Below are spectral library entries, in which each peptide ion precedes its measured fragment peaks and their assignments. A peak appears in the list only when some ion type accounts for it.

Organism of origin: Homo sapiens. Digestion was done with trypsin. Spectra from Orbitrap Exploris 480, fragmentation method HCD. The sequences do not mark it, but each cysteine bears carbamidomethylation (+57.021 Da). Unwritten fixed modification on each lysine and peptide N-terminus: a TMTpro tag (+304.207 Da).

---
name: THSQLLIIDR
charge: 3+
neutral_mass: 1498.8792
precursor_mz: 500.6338
mz: [110.071, 112.087, 158.092, 175.119, 199.180, 216.098, 227.175, 272.164, 273.119, 290.146, 305.214, 306.675, 315.679, 329.182, 370.704, 378.267, 379.709, 386.203, 403.230, 406.262, 436.251, 515.326, 516.314, 543.321, 612.341, 629.398, 630.353, 742.482, 853.513, 870.541, 957.571]
intensity: [10000, 526, 1048, 7798, 1550, 1741, 1562, 2986, 1621, 691, 1615, 2546, 2394, 782, 3645, 706, 3533, 1437, 1660, 5552, 1135, 839, 3867, 1597, 1225, 4448, 1361, 3066, 958, 1001, 1813]
annotation: ["H immonium", "R-NH3 immonium", "y1-NH3", "y1", "LL-CO internal", "SQ internal", "LL internal", "b2^2", "y2-NH3", "y2", "cleaved tag", "b3-H2O^2", "b3^2", "SQL internal", "b4-H2O^2", "a1", "b4^2", "y3-NH3", "y3", "b1", "b5^2", "a2", "y4", "b2", "b3-H2O", "y5", "b3", "y6", "y7-NH3", "y7", "y8"]
Certainty: 0.99

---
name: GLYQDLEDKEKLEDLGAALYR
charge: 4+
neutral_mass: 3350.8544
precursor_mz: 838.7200
mz: [112.087, 136.076, 158.092, 175.119, 244.093, 305.214, 321.155, 338.182, 362.235, 447.325, 451.267, 475.320, 522.303, 593.340, 610.388, 638.383, 650.361, 705.424, 763.446, 766.443, 776.954, 863.814, 878.472, 881.468, 944.196, 994.551, 1007.515, 1057.631, 1059.912, 1120.599, 1123.594, 1238.623]
intensity: [603, 3189, 885, 5301, 466, 2604, 1012, 932, 1575, 623, 687, 2639, 888, 818, 1134, 1852, 1881, 600, 10000, 915, 811, 731, 2384, 3968, 463, 489, 1840, 773, 532, 1793, 719, 1958]
annotation: ["R-NH3 immonium", "Y immonium", "y1-NH3", "y1", "QD internal", "cleaved tag", "y2-NH3", "y2", "b1", "a2", "y3", "b2", "y4", "y5", "a3", "b3", "y6", "y13^3", "y7", "b4", "y11^2", "b14^3", "y8", "b5", "b17^3", "b6", "y9", "y13^2", "b20^3", "y10", "b7", "b8"]
Certainty: 0.99